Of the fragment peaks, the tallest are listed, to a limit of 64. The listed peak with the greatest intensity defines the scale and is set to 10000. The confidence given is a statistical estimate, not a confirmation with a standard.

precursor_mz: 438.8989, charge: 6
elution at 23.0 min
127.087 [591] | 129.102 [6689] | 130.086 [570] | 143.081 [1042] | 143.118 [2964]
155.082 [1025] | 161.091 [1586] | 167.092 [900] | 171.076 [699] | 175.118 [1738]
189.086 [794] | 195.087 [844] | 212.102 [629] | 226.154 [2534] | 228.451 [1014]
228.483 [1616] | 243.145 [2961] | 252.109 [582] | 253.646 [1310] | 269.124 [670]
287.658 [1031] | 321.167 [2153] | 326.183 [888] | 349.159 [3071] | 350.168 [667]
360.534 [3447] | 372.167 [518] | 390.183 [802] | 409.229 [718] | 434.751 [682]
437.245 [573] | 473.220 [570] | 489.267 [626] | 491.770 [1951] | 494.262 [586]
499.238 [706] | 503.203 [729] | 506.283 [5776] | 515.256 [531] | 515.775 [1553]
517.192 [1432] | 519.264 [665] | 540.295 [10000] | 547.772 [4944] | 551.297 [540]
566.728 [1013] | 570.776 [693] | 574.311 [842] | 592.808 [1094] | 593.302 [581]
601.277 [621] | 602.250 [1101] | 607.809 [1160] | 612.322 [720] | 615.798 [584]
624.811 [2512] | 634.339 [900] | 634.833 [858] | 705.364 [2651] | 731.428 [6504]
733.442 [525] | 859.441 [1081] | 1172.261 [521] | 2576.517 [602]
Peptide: GGKM(ox)PGGPKPGGGPGLSTPGGHPKPPHR
How sure: 99%
Chemical formula: C114H182N38O32S; Cleavages seen: 14 of 27; Protein's organism: Homo sapiens; Residues the ladder does not order: G1-K3, P5-G7, P8-G12, P14-G15, S17-T18, P23-K24, P26-H27
Assigned peaks:
540.295 → y10^2
731.428 → y6
506.283 → y4
547.772 → b13^2
360.534 → y10^3
243.145 → b3
226.154 → int. PK
624.811 → b15^2
491.770 → y9^2
175.118 → y1
161.091 → int. ST-CO
253.646 → y4^2
155.082 → int. PG
167.092 → int. GH-CO
634.339 → y12^2
326.183 → b4-CH4SO
195.087 → int. GH
574.311 → int. PGGHPK
390.183 → b4
189.086 → int. ST
409.229 → y3
171.076 → int. ST-H2O
434.751 → y7^2
269.124 → int. PGGG
519.264 → b12^2
212.102 → int. PGG
601.277 → b7
127.087 → int. PG-CO
615.798 → b15-H2O^2
252.109 → int. GGH
372.167 → b4-H2O

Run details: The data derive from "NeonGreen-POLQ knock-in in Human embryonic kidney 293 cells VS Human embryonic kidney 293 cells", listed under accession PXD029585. The analysed material came from Homo sapiens. Sample conditions: strain: HEK-293T; material: nuclear extract; extract: mNeonGreen-Trap immunoprecipitation. enzyme=trypsin. Instrument: Orbitrap Exploris 480 (fragmentation by HCD).